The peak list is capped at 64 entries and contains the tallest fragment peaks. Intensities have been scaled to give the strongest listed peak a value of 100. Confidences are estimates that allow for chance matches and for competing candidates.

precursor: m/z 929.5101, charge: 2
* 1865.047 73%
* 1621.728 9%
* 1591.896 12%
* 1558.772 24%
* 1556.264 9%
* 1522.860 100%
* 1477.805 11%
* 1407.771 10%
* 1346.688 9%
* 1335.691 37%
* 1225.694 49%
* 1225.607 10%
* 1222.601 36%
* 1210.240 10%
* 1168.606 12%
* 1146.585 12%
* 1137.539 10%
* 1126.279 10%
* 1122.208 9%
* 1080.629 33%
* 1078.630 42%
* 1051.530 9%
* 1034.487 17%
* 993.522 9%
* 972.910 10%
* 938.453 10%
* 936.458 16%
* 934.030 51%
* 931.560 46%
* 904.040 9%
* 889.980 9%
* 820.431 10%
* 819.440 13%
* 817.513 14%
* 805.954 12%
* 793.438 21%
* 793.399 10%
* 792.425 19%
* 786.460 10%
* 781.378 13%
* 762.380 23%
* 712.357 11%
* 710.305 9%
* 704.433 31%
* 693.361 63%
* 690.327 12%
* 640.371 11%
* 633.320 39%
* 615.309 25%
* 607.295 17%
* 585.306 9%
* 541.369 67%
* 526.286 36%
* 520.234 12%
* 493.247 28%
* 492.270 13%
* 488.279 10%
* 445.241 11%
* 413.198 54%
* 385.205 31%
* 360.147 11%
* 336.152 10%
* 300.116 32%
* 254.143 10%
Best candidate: TFSPSLFFNLYPALIK
Probability correct: 0.99
Lower-ranked matches: -
Modified residues: none; Theoretical neutral mass: 1857.0077 Da; Explained intensity: 37%; Bond coverage: 8 of 15; Protein: Leucine-rich repeat and IQ domain-containing protein 3 (Lrriq3, Q14DL3); Organism: Mus musculus; Precursor neutral mass: 1857.006 Da; Order not fixed by the main ion series: T1-S3, P4-S5, P12-K16
Peak labels: b3+ (336.152); int(SPSL) (385.205); int(PSLF) (445.241); b5+ (520.234); y5+ (541.369); b6-H2O+ (615.309); b6+ (633.320); y6+ (704.433); b7-H2O+ (762.380); y7+ (817.513); y8+ (931.560); y9+ (1078.630); b10-NH3+ (1137.539); y10+ (1225.694); y13+ (1522.860); y14-H2O+ (1591.896)

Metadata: The sample originates from Mus musculus. Sample conditions: material: sperm from caudal epididymis; time: 8 weeks old; multiplexed genotypes: Tmem232 knockout and wild type. Protease for the digest: trypsin. These spectra were measured on timsTOF Pro. The software merged each recognised isotope cluster into one peak at charge 1.